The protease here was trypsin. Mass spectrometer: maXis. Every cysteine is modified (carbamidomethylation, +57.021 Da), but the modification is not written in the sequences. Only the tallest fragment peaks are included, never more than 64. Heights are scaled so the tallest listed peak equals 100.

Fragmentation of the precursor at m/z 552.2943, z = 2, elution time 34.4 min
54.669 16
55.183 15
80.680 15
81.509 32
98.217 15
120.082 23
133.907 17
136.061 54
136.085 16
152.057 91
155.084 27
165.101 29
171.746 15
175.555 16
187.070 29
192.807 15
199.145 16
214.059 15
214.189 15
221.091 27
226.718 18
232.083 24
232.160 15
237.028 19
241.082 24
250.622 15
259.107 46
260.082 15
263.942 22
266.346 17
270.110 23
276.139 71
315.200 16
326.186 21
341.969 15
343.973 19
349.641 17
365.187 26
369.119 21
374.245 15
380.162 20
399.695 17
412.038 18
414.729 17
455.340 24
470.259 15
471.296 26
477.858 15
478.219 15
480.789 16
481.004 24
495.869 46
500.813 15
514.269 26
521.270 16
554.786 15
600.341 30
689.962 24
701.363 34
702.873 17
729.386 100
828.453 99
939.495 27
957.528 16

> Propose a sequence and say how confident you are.
FQVEERPAK, probability 99%

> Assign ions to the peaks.
729.386 [y6], 828.453 [y7], 259.107 [b2-NH3], 600.341 [y5], 939.495 [y8-NH3], 471.296 [y4], 120.082 [imm F], 414.729 [y7++], 315.200 [y3]

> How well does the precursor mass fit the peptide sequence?
Expected m/z 552.2958; deviation -2.8 ppm.